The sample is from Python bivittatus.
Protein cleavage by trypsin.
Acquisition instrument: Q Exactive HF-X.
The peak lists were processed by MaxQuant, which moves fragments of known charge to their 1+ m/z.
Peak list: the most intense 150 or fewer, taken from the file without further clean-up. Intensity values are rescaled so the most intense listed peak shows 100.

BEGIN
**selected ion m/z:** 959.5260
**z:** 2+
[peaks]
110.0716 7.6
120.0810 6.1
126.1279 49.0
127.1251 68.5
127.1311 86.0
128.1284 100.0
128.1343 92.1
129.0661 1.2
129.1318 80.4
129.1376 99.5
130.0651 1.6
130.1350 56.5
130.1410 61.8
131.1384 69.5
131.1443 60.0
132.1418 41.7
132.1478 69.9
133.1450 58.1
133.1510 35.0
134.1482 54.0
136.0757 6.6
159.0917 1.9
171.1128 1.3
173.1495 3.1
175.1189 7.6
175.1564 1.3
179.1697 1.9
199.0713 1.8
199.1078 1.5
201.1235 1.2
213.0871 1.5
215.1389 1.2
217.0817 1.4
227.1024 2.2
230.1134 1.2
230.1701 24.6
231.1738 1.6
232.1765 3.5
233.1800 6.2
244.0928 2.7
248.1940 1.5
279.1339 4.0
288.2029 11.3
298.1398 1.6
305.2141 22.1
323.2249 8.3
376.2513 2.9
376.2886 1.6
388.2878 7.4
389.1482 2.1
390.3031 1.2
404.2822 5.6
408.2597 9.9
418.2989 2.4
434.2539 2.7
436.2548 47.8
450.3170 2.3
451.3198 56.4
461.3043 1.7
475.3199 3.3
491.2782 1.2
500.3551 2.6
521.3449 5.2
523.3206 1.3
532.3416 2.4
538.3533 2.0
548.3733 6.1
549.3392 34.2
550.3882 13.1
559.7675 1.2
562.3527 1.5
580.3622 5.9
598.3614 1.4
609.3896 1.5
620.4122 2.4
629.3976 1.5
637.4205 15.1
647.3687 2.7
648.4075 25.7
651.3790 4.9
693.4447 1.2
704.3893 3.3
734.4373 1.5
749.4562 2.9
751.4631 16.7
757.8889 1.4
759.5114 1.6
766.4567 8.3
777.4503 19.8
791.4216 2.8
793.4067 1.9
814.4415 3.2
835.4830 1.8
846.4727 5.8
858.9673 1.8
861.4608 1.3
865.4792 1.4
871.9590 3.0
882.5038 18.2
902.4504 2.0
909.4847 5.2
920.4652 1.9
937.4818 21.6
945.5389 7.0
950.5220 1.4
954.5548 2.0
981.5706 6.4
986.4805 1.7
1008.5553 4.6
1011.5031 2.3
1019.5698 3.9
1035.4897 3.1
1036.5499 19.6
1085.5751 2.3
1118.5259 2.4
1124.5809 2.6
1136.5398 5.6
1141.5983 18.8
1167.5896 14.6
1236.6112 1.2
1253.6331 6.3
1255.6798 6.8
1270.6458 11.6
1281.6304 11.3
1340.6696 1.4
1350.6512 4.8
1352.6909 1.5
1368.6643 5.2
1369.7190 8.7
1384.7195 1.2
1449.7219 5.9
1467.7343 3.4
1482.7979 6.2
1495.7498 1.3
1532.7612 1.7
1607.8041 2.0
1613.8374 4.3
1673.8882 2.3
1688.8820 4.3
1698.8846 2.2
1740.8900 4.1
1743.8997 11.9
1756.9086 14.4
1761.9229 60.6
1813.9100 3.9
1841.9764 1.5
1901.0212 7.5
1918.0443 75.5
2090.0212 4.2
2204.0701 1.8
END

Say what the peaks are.
451.3198 -> y1; 550.3882 -> y2; 637.4205 -> y3; 751.4631 -> y4; 882.5038 -> y5; 981.5706 -> y6; 1141.5983 -> y7; 1270.6458 -> y8; 1369.7190 -> y9; 1482.7979 -> y10; 436.2548 -> b1; 549.3392 -> b2; 648.4075 -> b3; 777.4503 -> b4; 937.4818 -> b5; 1036.5499 -> b6; 1167.5896 -> b7; 1281.6304 -> b8; 1368.6643 -> b9; 1467.7343 -> b10; 734.4373 -> y4-NH3; 865.4792 -> y5-NH3; 1124.5809 -> y7-NH3; 1352.6909 -> y9-NH3; 1350.6512 -> b9-H2O; 1449.7219 -> b10-H2O; 408.2597 -> a1; 521.3449 -> a2; 620.4122 -> a3; 749.4562 -> a4; 909.4847 -> a5; 1008.5553 -> a6; 1253.6331 -> a8; 1340.6696 -> a9; 950.5220 -> p-H2O^2+; 1918.0443 -> p; 389.1482 -> VEC[+57.0215] internal; 305.2141 -> whole tag; 126.1279 -> reporter ion; 127.1251 -> reporter ion; 127.1311 -> reporter ion; 128.1284 -> reporter ion; 128.1343 -> reporter ion; 129.1318 -> reporter ion; 129.1376 -> reporter ion; 130.1350 -> reporter ion; 130.1410 -> reporter ion; 131.1384 -> reporter ion; 131.1443 -> reporter ion; 132.1418 -> reporter ion; 132.1478 -> reporter ion; 133.1450 -> reporter ion; 133.1510 -> reporter ion; 134.1482 -> reporter ion

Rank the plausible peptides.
{"[+304.2071]-MIVEC[+57.0215]VMNSVK[+304.2071]": 0.99}

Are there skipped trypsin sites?
None were missed.

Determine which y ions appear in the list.
y1, y2, y3, y4, y5, y6, y7, y8, y9 and y10.